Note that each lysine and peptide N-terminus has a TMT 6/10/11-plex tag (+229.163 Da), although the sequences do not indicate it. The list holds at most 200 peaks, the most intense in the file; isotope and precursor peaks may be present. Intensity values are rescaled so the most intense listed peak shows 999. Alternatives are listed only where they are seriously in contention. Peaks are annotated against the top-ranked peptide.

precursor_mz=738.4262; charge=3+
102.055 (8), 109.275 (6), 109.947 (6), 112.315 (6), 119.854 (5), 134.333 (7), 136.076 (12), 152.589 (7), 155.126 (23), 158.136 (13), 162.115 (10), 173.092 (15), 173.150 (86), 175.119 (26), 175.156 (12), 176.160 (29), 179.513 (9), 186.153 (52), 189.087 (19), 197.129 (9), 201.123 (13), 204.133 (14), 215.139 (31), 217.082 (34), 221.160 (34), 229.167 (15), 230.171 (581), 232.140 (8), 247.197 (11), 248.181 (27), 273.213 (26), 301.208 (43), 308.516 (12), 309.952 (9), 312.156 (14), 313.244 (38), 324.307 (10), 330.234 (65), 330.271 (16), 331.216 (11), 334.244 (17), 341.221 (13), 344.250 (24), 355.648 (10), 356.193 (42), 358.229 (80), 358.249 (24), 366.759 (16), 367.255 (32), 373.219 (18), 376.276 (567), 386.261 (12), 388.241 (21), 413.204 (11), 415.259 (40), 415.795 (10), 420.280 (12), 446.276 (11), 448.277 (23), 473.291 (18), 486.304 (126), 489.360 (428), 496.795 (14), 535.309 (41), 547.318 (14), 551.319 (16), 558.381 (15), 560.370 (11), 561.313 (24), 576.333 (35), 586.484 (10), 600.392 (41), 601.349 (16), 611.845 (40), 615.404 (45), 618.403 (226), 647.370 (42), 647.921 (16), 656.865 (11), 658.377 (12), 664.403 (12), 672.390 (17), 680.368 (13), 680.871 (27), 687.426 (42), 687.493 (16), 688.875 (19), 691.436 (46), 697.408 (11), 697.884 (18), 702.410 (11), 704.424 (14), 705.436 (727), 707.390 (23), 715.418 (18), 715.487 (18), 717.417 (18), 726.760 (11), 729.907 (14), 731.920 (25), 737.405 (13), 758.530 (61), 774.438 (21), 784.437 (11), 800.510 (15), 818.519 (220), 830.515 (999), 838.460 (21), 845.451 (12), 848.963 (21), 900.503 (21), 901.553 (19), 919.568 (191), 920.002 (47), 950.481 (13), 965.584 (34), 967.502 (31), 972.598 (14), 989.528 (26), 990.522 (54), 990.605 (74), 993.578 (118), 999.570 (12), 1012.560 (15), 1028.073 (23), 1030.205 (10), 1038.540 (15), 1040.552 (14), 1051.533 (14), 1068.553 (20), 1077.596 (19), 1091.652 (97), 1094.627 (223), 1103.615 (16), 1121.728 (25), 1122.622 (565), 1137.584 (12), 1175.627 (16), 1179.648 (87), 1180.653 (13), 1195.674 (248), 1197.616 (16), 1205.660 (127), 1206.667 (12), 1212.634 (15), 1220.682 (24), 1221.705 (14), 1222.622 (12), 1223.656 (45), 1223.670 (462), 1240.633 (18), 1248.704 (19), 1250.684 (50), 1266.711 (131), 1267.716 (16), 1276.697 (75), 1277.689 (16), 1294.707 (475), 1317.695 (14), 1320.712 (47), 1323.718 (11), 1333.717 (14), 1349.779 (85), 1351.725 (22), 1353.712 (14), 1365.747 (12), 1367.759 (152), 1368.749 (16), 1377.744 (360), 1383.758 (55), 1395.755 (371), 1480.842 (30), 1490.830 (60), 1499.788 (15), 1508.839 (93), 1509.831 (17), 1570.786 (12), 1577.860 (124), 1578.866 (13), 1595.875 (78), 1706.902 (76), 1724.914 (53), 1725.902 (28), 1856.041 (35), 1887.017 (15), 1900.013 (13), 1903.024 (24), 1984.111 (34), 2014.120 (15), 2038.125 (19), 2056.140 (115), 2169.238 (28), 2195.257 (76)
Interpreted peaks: 376.28 y1, 489.36 y2, 618.40 y3, 705.44 y4, 818.52 y5, 919.57 y6, 990.61 y7, 1091.65 y8, 1383.76 y10, 1856.04 y12, 358.23 b1, 715.49 b2, 358.25 b2²⁺, 830.52 b3, 993.58 b4, 1122.62 b5, 1223.67 b6, 1294.71 b7, 1395.76 b8, 1508.84 b9, 1595.88 b10, 1724.91 b11, 600.39 y3-H2O, 687.43 y4-H2O, 800.51 y5-H2O, 901.55 y6-H2O, 972.60 y7-H2O, 1365.75 y10-H2O, 1205.66 b6-H2O, 1276.70 b7-H2O, 1377.74 b8-H2O, 1490.83 b9-H2O, 1577.86 b10-H2O, 1706.90 b11-H2O, 330.23 a1, 687.49 a2, 965.58 a4, 1094.63 a5, 1195.67 a6, 1266.71 a7, 1367.76 a8, 1480.84 a9, 173.09 internal TA, 189.09 internal SE-CO, 197.13 internal TL-H2O, 201.12 internal LS, 215.14 internal TL, 217.08 internal SE, 473.29 internal KD, 102.06 Imm-E, 136.08 Imm-Y, 230.17 tag ion, 1206.67 b6-H2O isotope, 1267.72 a7 isotope, 1509.83 b9 isotope, 1578.87 b10-H2O isotope
Matches:
1. QKDYETATLSEIK	99%
Formula: C90[13C]12H168N19[15N]3O31
Monoisotopic mass: 2212.2559 Da
Precursor error: +0.4 ppm
Explained intensity: 73%
Cleavages seen: 12 of 12
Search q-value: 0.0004
Organism: Canis lupus
Measured neutral mass: 2212.257 Da

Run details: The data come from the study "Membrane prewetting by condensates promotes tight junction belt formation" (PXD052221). Species sampled: Canis lupus familiaris. Conditions of this sample: strain: MDCK-II. The proteins had been digested by trypsin. MS used: Orbitrap Fusion Lumos.